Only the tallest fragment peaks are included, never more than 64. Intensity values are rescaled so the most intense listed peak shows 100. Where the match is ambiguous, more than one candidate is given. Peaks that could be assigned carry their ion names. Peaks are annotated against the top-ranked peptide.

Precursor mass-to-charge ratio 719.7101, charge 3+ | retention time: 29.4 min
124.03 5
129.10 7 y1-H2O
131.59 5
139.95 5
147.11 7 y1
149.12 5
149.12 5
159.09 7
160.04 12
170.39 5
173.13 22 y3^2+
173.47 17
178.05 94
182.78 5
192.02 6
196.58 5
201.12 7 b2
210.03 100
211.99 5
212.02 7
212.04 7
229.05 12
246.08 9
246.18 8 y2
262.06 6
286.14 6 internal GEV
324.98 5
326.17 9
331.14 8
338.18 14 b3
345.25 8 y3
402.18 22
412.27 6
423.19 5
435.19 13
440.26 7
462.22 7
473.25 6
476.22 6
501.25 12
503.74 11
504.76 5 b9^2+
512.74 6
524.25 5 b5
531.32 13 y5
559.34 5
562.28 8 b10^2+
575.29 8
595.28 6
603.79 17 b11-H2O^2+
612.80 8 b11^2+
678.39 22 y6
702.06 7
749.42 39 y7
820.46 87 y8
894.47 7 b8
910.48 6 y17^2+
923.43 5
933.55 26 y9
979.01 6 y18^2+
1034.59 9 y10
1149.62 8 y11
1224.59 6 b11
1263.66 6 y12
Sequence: TVHGEKEINDTIAAFGEVVK
Reliability: 0.99
Modified residues: none
Formula: C95H153N25O32
Theoretical neutral mass: 2156.1113 Da
Bonds covered: 14 of 19
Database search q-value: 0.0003
Species: Kuenenia stuttgartiensis
Termini: one end was not made by the enzyme
Residues whose order the peaks leave open: T1-V2, G4-E5, K6-I8, G16-E17

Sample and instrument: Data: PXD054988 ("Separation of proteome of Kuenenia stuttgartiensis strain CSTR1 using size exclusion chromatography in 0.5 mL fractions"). Species: Candidatus Kuenenia stuttgartensis. The peptides come from proteins digested with trypsin. The instrument in this experiment was Orbitrap Fusion; ions were fragmented by HCD.